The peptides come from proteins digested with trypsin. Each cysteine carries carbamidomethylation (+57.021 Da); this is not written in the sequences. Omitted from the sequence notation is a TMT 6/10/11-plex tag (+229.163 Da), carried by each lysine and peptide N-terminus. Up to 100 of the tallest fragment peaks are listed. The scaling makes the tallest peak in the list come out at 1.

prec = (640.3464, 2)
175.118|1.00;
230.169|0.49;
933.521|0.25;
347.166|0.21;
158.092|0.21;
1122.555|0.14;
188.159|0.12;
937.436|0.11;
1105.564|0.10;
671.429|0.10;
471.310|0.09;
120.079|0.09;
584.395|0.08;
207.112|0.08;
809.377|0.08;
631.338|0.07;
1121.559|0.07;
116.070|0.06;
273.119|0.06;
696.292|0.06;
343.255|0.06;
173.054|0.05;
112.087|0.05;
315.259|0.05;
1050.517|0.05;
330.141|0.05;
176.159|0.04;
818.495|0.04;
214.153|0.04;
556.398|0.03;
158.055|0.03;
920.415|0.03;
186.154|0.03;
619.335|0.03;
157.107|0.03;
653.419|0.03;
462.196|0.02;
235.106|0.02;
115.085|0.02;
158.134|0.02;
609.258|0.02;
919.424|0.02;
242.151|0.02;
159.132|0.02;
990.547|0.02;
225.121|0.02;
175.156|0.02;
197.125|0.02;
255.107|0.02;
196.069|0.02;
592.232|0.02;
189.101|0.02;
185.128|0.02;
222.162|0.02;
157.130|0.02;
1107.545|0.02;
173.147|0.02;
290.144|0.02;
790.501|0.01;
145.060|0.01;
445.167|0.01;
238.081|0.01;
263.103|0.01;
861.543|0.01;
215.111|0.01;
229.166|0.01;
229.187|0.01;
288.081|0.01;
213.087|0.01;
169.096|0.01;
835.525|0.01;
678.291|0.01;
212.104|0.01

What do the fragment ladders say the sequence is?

Taking the precursor at m/z 640.3464 with its charge of 2+, we get a neutral mass of 1278.678 Da.

y ions: C-terminus first, starting mass water plus a proton (19.018):
y1 175.118: +156.100 = R
y2 290.144: +115.026 = D
y3 347.166: +57.022 = G
y4 462.196: +115.030 = D
y5 609.258: +147.062 = F
y6 696.292: +87.034 = S
y7 809.377: +113.085 = L/I
y8 937.436: +128.059 = Q
Subtract the last y ion from the whole peptide (MH+): 342.25 = L/I with the terminal +229.16

b ladder from the N-terminus, baseline proton = 1.007:
b1 343.255: +342.248 = L/I with the terminal +229.16
b2 471.310: +128.055 = Q
b3 584.395: +113.085 = L/I
b4 671.429: +87.034 = S
b5 818.495: +147.066 = F
b6 933.521: +115.026 = D
b7 990.547: +57.026 = G
b8 1105.564: +115.017 = D
Gap between the last b ion and the whole peptide (MH+, less water): 156.11 = R

So the match is LQLSFDGDR, and its mass works out to 1278.677 Da. Telling L from I takes more than these masses.

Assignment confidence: firm
Annotation:
  175.12 y1
  230.17 whole tag
  933.52 b6
  347.17 y3
  158.09 y1-NH3
  937.44 y8
  1105.56 b8
  671.43 b4
  471.31 b2
  120.08 Imm-F
  584.40 b3
  207.11 SF-CO internal
  809.38 y7
  631.34 parent-H2O^2
  273.12 y2-NH3
  696.29 y6
  343.26 b1
  173.05 DG internal
  112.09 Imm-R-NH3
  315.26 a1
  330.14 y3-NH3
  818.50 b5
  214.15 QL-CO internal
  556.40 a3
  920.42 y8-NH3
  157.11 y1-H2O
  653.42 b4-H2O
  462.20 y4
  235.11 SF internal
  609.26 y5
  919.42 y8-H2O
  242.15 QL internal
  990.55 b7
  592.23 y5-NH3
  290.14 y2
  790.50 a5
  145.06 DG-CO internal
  445.17 y4-NH3
  263.10 FD internal
  288.08 DGD internal
  678.29 y6-H2O